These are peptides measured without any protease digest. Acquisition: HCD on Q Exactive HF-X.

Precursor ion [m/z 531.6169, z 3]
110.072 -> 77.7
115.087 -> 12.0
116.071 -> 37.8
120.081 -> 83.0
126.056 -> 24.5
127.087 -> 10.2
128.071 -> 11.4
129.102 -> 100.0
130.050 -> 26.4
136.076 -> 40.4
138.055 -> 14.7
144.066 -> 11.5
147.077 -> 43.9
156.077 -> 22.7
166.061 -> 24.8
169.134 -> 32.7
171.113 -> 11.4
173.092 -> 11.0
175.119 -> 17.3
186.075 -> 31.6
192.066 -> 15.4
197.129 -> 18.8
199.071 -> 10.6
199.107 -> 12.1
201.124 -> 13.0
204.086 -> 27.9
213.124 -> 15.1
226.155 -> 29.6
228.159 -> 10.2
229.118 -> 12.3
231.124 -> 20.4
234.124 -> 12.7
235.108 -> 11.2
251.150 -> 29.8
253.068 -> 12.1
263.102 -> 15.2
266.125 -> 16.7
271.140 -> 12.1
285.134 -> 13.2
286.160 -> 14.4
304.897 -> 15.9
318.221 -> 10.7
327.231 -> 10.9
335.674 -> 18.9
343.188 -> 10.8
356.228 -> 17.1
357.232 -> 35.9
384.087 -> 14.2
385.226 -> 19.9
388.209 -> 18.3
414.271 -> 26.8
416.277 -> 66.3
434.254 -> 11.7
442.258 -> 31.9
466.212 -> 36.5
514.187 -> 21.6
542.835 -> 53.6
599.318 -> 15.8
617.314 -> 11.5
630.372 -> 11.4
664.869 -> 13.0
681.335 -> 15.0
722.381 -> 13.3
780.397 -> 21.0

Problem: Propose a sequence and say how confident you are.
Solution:
1) IHHQTPVVSKHFY 0.99

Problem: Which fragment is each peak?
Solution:
110.07	immonium H
120.08	immonium F
136.08	immonium Y
251.15	b2
388.21	b3
414.27	internal VVSK
466.21	y3
617.31	b5
681.34	y5
780.40	y6

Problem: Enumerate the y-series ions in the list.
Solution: y3, y5 and y6.

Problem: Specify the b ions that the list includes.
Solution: b2, b3 and b5.

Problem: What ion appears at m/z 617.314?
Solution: The ion b5 gives the peak at m/z 617.314; it corresponds to the first 5 residues (IHHQT), charge 1+.